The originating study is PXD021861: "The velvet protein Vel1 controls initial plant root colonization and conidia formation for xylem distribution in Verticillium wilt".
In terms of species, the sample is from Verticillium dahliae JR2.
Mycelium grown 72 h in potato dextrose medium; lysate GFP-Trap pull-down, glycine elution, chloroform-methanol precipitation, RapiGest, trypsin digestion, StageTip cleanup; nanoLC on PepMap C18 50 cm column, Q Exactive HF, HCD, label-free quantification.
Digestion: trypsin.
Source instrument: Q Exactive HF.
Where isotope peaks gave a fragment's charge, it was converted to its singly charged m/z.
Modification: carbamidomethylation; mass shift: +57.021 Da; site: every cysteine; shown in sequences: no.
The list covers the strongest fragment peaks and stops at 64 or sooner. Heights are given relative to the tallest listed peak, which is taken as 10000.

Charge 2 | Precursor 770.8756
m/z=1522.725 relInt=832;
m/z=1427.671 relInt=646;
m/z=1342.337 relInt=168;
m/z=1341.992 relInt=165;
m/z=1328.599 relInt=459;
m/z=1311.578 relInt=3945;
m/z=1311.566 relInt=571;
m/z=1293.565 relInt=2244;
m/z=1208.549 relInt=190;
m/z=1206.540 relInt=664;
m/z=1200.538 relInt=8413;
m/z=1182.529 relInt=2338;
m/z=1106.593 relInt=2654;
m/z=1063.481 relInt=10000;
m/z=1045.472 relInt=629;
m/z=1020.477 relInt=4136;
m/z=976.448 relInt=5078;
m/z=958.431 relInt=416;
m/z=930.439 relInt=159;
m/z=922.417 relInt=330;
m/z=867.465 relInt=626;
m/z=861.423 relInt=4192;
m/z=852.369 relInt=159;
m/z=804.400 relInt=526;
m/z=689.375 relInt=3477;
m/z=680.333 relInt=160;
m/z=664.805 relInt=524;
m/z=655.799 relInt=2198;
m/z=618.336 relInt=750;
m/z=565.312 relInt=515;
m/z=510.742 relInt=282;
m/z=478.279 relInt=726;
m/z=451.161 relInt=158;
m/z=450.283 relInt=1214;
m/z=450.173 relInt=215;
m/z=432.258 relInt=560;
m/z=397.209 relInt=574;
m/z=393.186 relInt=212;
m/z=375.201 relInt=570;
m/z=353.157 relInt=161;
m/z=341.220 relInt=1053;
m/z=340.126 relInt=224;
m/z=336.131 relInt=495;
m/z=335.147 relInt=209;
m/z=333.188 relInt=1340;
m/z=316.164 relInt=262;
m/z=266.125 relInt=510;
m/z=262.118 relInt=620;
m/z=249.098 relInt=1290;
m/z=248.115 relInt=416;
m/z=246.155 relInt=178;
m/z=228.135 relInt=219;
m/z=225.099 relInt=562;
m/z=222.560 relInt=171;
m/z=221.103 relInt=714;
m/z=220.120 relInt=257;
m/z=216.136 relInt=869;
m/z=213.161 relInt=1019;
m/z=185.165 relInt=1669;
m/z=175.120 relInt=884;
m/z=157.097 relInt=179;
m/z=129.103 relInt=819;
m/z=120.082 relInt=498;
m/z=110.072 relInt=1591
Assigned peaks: 1063.481 y10; 1200.538 y11; 976.448 y9; 861.423 y8; 689.375 y6; 1182.529 y11-H2O; 655.799 y12-H2O++; 185.165 a2; 110.072 Imm-H; 333.188 y3; 450.283 a4; 341.220 b3; 213.161 b2; 175.120 y1; 618.336 y5; 478.279 b4; 1427.671 y13; 1045.472 y10-H2O; 1311.566 y12-NH3; 225.099 int(HS); 432.258 y4; 804.400 y7; 664.805 y12++; 565.312 b5; 266.125 int(QH); 1328.599 y12; 958.431 y9-H2O; 316.164 y3-NH3; 340.126 int(HSN[Deamidated]); 228.135 int(VQ); 335.147 int(QHS-H2O); 246.155 y2; 353.157 int(QHS); 680.333 b6
Peptide candidates:
1. IVQHSN[Deamidated]GDAWVSAR (confidence 99%)
Modifications: deamidation on N6
Formula: C66H101N21O22
Precursor mass error: -4.1 ppm
Matched intensity: 68%
Backbone bonds with an ion: 13 of 13
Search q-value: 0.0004
Protein: Iron-sulfur cluster biogenesis chaperone, mitochondrial (BJF96_g2420, A0A2J8CSB9)
Protein positions: 135-148
Neutral mass: 1539.737 Da